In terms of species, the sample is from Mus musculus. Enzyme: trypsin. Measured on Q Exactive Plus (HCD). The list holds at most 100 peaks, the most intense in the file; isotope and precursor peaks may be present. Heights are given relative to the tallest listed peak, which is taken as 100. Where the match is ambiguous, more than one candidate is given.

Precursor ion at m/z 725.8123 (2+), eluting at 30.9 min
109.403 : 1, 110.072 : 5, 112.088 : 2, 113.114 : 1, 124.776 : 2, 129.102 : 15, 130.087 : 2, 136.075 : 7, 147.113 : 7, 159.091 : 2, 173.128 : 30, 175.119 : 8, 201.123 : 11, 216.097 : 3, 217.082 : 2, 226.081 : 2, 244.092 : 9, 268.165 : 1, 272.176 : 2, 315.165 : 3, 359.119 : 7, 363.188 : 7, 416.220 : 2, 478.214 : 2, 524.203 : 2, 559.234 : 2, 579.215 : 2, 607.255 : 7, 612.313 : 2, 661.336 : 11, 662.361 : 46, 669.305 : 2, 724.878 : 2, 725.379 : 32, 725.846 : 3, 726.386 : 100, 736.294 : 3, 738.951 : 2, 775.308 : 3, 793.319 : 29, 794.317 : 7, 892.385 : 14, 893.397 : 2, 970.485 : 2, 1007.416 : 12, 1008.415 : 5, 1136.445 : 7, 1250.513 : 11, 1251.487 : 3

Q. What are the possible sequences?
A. SLNEDVGEEDSEK
Conf.: 0.99

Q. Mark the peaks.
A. 173.128 [a(2)], 793.319 [y(7)], 129.102 [y(1)-H2O], 892.385 [y(8)], 1007.416 [y(9)], 201.123 [b(2)], 244.092 [int NE], 607.255 [y(5)], 359.119 [int NED], 363.188 [y(3)], 794.317 [y(7) iso1], 147.113 [y(1)], 1136.445 [y(10)], 1008.415 [y(9) iso1], 216.097 [int NE-CO], 736.294 [y(6)], 775.308 [y(7)-H2O], 315.165 [b(3)], 559.234 [b(5)], 226.081 [int NE-H2O], 478.214 [y(4)], 130.087 [y(1)-NH3], 217.082 [int SE]

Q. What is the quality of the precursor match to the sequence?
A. Compared with the calculated m/z (725.8126), the error amounts to -0.5 ppm.